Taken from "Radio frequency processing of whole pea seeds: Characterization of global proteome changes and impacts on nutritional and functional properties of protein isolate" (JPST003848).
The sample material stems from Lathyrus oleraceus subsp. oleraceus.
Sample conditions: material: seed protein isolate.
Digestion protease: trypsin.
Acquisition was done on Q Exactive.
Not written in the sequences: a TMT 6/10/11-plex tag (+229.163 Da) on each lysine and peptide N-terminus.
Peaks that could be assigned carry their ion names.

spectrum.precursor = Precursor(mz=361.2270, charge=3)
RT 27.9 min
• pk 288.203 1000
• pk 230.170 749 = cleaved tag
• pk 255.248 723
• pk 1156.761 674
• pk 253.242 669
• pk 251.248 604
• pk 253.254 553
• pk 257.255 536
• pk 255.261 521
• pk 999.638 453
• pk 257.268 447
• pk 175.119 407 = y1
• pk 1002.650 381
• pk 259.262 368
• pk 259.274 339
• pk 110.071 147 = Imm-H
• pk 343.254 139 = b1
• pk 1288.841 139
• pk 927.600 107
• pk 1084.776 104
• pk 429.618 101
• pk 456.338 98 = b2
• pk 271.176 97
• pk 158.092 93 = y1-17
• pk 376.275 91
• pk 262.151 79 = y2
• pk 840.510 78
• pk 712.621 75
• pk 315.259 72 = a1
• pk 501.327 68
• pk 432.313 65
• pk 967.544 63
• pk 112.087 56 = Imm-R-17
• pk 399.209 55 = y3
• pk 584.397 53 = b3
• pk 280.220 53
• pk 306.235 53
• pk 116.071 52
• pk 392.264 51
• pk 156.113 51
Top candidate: ILQVHSR
Estimated probability: 0.90
Other contenders: none close
Calculated monoisotopic mass: 1080.6607 Da; Error: -1.4 ppm; Share of listed intensity explained: 19%; Bonds covered: 6 of 6; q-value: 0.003; Protein's organism: Pisum sativum; Measured neutral mass: 1080.659 Da; Order not shown by the fragments: none